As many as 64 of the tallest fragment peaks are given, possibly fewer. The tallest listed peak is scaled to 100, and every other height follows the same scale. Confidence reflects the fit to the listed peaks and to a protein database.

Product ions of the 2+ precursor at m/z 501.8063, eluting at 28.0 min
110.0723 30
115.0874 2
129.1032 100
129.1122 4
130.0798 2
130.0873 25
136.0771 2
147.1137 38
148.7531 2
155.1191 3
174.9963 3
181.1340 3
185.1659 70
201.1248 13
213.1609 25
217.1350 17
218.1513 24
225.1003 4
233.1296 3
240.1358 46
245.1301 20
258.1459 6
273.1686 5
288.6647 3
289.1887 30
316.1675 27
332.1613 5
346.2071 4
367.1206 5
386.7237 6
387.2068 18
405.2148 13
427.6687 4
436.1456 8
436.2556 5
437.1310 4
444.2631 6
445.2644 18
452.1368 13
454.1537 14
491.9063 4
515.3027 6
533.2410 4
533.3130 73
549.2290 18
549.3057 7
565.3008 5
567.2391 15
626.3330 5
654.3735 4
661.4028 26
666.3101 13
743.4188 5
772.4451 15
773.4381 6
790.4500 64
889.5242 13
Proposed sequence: LVEKPFAAK (0.99)
Modifications: none | Share of listed intensity explained: 75% | From protein: Four and a half LIM domains protein 5 (FHL5, Q5TD97) | Residues: 76-84 | Precursor neutral mass: 1001.598 Da | Order not shown by the fragments: none
Peak identities: 129.10 y1-H2O | 130.09 y1-NH3 | 147.11 y1 | 185.17 a2 | 201.12 y2-NH3 | 213.16 b2 | 217.14 internal PF-CO | 218.15 y2 | 240.14 internal EK-H2O | 245.13 internal PF | 258.15 internal EK | 289.19 y3 | 316.17 internal PFA | 386.72 y7-H2O^2+ | 387.21 internal PFAA | 436.26 y4 | 444.26 internal KPFA | 445.26 y8^2+ | 533.31 y5 | 661.40 y6 | 772.45 y7-H2O | 790.45 y7 | 889.52 y8

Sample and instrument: Sample species: Homo sapiens. Fragmentation: HCD.